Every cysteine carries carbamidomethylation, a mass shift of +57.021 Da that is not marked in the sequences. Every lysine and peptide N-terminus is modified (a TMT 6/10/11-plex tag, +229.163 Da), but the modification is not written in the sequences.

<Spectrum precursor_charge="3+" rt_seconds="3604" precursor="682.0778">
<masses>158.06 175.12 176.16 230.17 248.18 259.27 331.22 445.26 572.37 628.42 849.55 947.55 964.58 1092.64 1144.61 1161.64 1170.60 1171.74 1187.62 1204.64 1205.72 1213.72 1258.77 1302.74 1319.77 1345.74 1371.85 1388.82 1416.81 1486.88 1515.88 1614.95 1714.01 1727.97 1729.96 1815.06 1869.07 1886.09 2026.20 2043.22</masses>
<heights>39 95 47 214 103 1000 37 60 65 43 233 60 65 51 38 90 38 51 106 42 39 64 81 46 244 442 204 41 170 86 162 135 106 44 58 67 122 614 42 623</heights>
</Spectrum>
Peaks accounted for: y1+ (175.12) | whole tag (230.17) | b1+ (331.22) | b2+ (445.26) | y6+ (628.42) | y9+ (1171.74) | y10+ (1258.77) | y11+ (1371.85) | a9+ (1388.82) | b9+ (1416.81) | y12+ (1486.88) | b10+ (1515.88) | b11+ (1614.95) | b12+ (1714.01)
Likeliest peptide: TNIDLSGKEVVVVGR
Posterior probability: 99%
Chemical formula: C84[13C]8H160N22[15N]2O27
Calculated mass: 2043.2094 Da
Precursor error: +1.1 ppm
Bonds covered: 11 of 14
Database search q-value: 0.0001
Protein's organism: Bacillus subtilis
Order not fixed by the main ion series: G7-E9, V13-G14

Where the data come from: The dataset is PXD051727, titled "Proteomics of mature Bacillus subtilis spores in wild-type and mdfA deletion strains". The sample under study is from Bacillus subtilis PY79. Conditions of this sample: strain: PY79; material: mature spores; extract: high pH reversed-phase peptide fraction; fraction: 5. Proteolytic enzyme: trypsin. Which instrument? Orbitrap Fusion.